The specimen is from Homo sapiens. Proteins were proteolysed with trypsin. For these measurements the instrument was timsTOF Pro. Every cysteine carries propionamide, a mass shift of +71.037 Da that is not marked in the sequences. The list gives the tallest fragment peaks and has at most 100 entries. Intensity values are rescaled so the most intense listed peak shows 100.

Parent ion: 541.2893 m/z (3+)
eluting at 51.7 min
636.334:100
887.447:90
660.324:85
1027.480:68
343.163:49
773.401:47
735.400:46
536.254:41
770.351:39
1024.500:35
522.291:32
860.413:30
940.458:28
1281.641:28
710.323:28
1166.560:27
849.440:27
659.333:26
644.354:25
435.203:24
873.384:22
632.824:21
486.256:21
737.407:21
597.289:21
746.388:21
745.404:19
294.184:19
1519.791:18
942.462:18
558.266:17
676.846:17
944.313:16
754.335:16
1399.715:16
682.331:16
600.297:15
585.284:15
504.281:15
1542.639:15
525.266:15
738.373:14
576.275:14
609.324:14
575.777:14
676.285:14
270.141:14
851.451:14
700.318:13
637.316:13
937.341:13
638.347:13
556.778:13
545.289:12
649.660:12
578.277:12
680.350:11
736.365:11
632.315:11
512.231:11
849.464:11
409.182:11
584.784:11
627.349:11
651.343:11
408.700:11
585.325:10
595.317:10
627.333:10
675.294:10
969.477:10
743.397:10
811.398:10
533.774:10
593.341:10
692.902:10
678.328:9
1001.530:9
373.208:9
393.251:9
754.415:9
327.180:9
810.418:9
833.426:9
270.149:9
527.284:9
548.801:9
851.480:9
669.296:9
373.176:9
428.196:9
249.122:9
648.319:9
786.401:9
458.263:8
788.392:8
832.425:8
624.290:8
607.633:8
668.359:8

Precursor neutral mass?
Subtract 1.00728 from the m/z and multiply the result by 3: 1620.846 Da.

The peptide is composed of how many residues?
Residues: 14.

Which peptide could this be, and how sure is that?
TSVKEDLNVNEVFK
Estimated confidence: firm
Competing matches: none in contention

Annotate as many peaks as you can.
270.141 is b3-H2O; 294.184 is y2; 343.163 is int(DLN); 393.251 is y3; 486.256 is int(KEDL); 504.281 is y4-H2O; 522.291 is y4; 527.284 is b5-H2O; 545.289 is b5; 636.334 is y5; 659.333 is y11-NH3 2+; 660.324 is b6; 735.400 is y6; 738.373 is b13 2+; 745.404 is a7; 773.401 is b7; 832.425 is y7-NH3; 849.440 is y7; 887.447 is b8; 969.477 is b9-NH3

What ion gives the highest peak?
Assignment for m/z 636.334: y5, i.e. the last 5 residues (NEVFK), charge 1+.

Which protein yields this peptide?
Ras-related protein Rab-23 (RAB23, Q9ULC3), residues 150 to 163.